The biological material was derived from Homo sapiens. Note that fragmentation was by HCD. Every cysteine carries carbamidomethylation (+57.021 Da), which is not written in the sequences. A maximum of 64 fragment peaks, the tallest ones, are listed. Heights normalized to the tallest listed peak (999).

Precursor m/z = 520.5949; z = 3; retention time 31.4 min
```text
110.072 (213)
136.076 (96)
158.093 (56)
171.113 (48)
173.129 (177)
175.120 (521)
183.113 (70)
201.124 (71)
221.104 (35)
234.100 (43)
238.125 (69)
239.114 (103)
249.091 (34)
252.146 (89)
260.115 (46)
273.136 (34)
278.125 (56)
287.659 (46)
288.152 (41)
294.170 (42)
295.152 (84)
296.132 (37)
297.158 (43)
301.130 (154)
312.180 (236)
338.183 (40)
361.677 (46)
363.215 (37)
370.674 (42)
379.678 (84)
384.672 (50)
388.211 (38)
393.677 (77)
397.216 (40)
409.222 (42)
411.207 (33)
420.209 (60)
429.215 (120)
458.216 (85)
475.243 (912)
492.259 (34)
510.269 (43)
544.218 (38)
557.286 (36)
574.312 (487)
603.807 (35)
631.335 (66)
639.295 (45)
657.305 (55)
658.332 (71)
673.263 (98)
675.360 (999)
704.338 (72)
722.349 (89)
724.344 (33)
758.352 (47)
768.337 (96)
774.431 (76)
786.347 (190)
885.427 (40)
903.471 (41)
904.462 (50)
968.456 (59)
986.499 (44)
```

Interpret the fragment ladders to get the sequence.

The neutral mass calculated from the precursor m/z 520.5949 and charge 3+ is 1558.763 Da.

Series: y; read from: C-terminus; start: water plus a proton (19.018):
y1 175.120: +156.102 = R
y2 312.180: +137.060 = H
y3 475.243: +163.063 = Y
y4 574.312: +99.069 = V
y5 675.360: +101.048 = T
y6 774.431: +99.071 = V
y7 903.471: +129.040 = E
Spacing between the final y ion and MH+: 656.30 = a gap (residues unknown)

b ladder from the N-terminus, baseline proton = 1.007:
b2 171.113: +170.106 = tentatively A + V, or G + L/I, order unknown
b4 409.222: +238.109 = tentatively H + T, order unknown
b5 510.269: +101.047 = T
b6 657.305: +147.036 = M(+15.99)
b7 786.347: +129.042 = E

Together the steps give {170.106}{238.109}TM(+15.99)EVTVYHR, with each open stretch written as its mass.

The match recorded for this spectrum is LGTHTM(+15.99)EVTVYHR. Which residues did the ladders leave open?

- LG: calculated 170.106, observed 170.106
- TH: calculated 238.107, observed 238.109
The peptide's calculated mass is 1558.756 Da.

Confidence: secure
Assignments: 675.360 (y5); 475.243 (y3); 175.120 (y1); 574.312 (y4); 312.180 (y2); 110.072 (imm. H); 786.347 (b7); 173.129 (VT-CO internal); 301.130 (YH internal); 239.114 (TH internal); 768.337 (b7-H2O); 136.076 (imm. Y); 722.349 (b7-CH4SO); 458.216 (y3-NH3); 295.152 (y2-NH3); 393.677 (b7++); 774.431 (y6); 658.332 (y5-NH3); 201.124 (VT internal); 183.113 (VT-H2O internal); 238.125 (y3++); 968.456 (b9-H2O); 158.093 (y1-NH3); 657.305 (b6); 384.672 (b7-H2O++); 171.113 (b2); 758.352 (a7); 287.659 (y4++); 639.295 (b6-H2O); 510.269 (b5); 409.222 (b4); 294.170 (y2-H2O); 903.471 (y7); 338.183 (y5++); 557.286 (y4-NH3); 221.104 (TH-H2O internal); 249.091 (TM(+15.99) internal); 273.136 (YH-CO internal); 492.259 (b5-H2O)